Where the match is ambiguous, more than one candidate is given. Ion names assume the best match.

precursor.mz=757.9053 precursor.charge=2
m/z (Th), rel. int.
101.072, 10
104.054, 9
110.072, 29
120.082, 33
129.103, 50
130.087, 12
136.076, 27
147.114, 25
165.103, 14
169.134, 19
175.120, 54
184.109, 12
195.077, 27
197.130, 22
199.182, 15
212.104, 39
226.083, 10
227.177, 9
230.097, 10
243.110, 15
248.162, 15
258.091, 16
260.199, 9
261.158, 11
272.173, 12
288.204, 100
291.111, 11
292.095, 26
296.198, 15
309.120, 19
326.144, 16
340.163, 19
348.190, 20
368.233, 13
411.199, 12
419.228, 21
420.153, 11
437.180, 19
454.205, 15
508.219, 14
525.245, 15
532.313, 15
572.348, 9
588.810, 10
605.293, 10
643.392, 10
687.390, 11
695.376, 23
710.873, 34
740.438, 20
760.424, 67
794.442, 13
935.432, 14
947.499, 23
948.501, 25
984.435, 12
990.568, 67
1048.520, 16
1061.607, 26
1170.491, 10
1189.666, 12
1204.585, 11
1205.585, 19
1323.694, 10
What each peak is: imm. Q 101.072; y1-18 129.103; y1-17 130.087; imm. Y 136.076; y1 147.114; a2 184.109; b2-17 195.077; b2 212.104; y2 261.158; int. PVV 296.198; b3-17 309.120; b3 326.144; int. PNQ 340.163; y3 348.190; int. PNQA 411.199; y4 419.228; b4-17 437.180; b4 454.205; b5-17 508.219; b5 525.245; y5 532.313; int. PVVYL 572.348; y6 695.376; y7 794.442; y9 990.568; y10 1061.607; y11 1189.666
Suggested sequence: NPNQAPVVYLASNK - 0.99
Elemental formula: C67H107N19O21
Monoisotopic mass: 1513.7889 Da
Error: +4.7 ppm
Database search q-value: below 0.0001
Organism: Candida albicans
Measured neutral mass: 1513.796 Da

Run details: organism=Candida albicans. Conditions of this sample: material: isolated mitochondria; extract: FASP trypsin digest. The digestion used trypsin. Spectra were acquired by HCD fragmentation; the instrument was LTQ Orbitrap Elite.